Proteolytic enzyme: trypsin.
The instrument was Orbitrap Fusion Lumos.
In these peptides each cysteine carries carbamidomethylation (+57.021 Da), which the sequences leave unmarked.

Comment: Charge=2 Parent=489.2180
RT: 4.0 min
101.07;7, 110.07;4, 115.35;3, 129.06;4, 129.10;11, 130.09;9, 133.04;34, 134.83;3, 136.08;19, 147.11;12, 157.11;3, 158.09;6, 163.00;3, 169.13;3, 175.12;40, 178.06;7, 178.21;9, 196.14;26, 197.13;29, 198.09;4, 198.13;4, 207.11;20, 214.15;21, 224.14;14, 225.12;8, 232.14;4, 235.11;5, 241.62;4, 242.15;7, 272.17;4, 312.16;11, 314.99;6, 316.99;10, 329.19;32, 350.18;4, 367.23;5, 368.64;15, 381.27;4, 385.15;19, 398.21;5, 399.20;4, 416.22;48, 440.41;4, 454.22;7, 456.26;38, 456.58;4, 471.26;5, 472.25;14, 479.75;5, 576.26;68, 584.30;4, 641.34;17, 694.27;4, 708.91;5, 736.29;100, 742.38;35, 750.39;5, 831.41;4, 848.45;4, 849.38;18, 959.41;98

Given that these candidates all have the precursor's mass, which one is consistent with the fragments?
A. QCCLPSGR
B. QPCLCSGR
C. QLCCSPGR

Final answer: C, QLCCSPGR.

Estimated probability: 99%
Assigned peaks: {"y1": 175.12, "y2": 232.14, "y3": 329.19, "y4": 416.22, "y5": 576.26, "y6": 736.29, "y6++": 368.64, "y7": 849.38, "b2": 242.15, "y1-H2O": 157.11, "y1-NH3": 158.09, "y3-NH3": 312.16, "y4-H2O": 398.21, "y4-NH3": 399.20, "b2-H2O": 224.14, "b2-NH3": 225.12, "b3-NH3": 385.15, "a1": 101.07, "a2": 214.15, "Imm-C(cam)": 133.04}